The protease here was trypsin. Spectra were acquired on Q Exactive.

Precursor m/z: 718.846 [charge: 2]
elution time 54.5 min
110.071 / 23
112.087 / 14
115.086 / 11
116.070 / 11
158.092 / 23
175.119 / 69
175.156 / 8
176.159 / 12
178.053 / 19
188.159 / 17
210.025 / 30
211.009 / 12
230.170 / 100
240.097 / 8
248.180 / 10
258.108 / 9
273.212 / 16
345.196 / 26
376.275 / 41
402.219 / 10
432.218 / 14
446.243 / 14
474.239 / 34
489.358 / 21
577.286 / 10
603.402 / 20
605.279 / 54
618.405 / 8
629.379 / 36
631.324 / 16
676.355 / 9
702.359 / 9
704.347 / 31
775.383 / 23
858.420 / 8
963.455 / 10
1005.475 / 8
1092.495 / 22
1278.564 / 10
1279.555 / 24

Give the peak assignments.
175.119 is y_1, 432.218 is y_3, 963.455 is y_8, 1092.495 is y_9, 345.196 is b_1, 474.239 is b_2, 605.279 is b_3, 704.347 is b_4, 775.383 is b_5, 1005.475 is b_7, 158.092 is y_1-NH3, 858.420 is b_6-H2O, 446.243 is a_2, 577.286 is a_3, 676.355 is a_4, 240.097 is int EQ-H2O, 258.108 is int EQ, 112.087 is imm R-NH3, 230.170 is cleaved tag

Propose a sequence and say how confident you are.
1) (tmt)-DEMVATEQER (99%)

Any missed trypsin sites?
No missed sites.

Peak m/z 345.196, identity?
The signal at m/z 345.196 corresponds to b_1, namely the first residue (D), charge 1+.

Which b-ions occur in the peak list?
b1, b2, b3, b4, b5 and b7.